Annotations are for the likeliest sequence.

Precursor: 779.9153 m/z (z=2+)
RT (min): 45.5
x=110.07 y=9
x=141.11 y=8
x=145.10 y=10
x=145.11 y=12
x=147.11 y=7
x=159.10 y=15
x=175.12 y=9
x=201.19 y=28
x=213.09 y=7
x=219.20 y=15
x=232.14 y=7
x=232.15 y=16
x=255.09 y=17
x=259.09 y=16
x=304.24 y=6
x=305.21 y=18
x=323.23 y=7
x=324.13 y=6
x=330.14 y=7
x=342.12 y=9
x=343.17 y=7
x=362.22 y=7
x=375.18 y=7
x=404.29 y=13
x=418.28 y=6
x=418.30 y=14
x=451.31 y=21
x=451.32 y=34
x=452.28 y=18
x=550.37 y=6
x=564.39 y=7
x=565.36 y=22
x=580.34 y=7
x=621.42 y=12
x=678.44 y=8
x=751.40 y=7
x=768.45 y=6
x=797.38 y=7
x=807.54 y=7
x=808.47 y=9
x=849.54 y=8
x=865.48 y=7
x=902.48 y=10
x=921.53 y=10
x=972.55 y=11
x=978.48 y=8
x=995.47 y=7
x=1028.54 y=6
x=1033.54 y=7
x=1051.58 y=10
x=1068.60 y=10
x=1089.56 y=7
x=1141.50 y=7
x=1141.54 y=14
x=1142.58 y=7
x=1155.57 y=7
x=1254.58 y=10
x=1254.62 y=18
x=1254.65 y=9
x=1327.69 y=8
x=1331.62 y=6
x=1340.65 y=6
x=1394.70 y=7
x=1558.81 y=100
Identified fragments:
232.14: y_2
1141.54: y_10
418.30: b_1
565.36: b_2
808.47: b_4
865.48: b_5
1028.54: b_6
1327.69: b_9
330.14: y_3-NH3
1558.81: prec
305.21: cleaved tag
Best match: (itraq8)-LFGWGYLADGR
Chance of being right: 90%
Calculated mass: 1557.8247 Da; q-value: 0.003; Order not fixed by the main ion series: G3-W4, L7-D9, G10-R11

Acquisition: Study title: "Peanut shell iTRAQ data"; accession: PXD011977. Taxon: Arachis hypogaea. Sample details: run type: fraction series; material: shell; extract: high-pH reversed-phase peptide fraction; itraq channels: mixed treatment conditions. Protease: trypsin. Spectra from TripleTOF 5600.